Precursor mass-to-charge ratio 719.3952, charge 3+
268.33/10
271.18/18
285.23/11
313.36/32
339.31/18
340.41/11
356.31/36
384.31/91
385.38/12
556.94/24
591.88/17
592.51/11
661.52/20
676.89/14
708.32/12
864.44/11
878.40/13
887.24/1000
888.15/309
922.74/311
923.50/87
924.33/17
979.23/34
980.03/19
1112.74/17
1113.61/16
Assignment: AGALAPLDVHVPAQATTLGPEK
ID confidence: 60%
Runners-up: something else 40%
Annotated peaks: y11 = 1112.74; y11++ = 556.94; y17++ = 887.24; y18++ = 922.74; y19++ = 979.23; b4 = 313.36; b5 = 384.31; b5 iso1 = 385.38

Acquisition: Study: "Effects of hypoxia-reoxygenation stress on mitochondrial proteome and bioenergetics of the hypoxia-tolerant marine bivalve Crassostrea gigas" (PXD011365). The analysed material came from Magallana gigas. Conditions of this sample: material: gill mitochondria; extract: phosphoprotein-enriched mitochondrial proteins. Enzyme used for proteolysis: trypsin. Fragment tolerance: 0.5 m/z.